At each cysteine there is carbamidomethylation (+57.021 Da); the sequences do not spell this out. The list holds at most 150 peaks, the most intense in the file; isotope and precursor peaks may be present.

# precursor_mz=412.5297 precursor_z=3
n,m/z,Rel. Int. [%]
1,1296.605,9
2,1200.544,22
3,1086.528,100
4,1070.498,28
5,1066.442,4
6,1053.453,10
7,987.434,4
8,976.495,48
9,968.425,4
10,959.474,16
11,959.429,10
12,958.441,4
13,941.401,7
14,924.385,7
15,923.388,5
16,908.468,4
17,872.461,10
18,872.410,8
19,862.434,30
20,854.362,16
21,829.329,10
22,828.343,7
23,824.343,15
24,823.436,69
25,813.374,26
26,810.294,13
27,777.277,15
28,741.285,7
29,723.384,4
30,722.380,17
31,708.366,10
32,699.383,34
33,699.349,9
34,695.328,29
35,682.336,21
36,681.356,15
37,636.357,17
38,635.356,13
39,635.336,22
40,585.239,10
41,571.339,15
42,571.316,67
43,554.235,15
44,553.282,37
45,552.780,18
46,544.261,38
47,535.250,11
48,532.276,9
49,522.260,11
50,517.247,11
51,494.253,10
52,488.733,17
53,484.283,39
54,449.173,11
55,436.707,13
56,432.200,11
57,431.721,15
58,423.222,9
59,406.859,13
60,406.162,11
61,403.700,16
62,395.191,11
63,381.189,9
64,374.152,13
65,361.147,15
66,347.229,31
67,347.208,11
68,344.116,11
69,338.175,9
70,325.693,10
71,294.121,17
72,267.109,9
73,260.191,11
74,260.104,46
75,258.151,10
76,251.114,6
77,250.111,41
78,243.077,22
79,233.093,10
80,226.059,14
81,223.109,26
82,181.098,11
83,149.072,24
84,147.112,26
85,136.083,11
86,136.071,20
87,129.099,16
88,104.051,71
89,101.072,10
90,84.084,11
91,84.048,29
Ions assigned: y1 +K (147.112); y2 +I (260.191); y3 +S (347.229); y4 +H (484.283); y5 +S (571.316); y6 +Q (699.383); y7 +Y (862.434); y7++ (431.721); y8 +N (976.495); y8++ (488.733); y9++ +Q (552.780); b2 +MQ (260.104); b3 +N (374.152); y6-H2O (681.356); y6-NH3 (682.336); y8-NH3 (959.474); y9-H2O (1086.528); y9-NH3++ (544.261); b2-NH3 (243.077); p-NH3+++ (406.859); imm(M) (104.051)
Call: MQNYQSHSIK (confidence 99%)
Modified residues: none
Chemical formula: C52H82N16O17S
Theoretical neutral mass: 1234.5765 Da
Intensity explained: 42%
Protein match: DNA gyrase subunit B (gyrB, P55992)
Measured neutral mass: 1234.567 Da
Order not fixed by the main ion series: none

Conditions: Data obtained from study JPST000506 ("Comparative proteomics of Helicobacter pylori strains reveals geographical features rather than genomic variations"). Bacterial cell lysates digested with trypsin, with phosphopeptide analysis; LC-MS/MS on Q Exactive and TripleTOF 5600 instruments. Conditions of this sample: organism: Helicobacter pylori. Digestion enzyme: trypsin.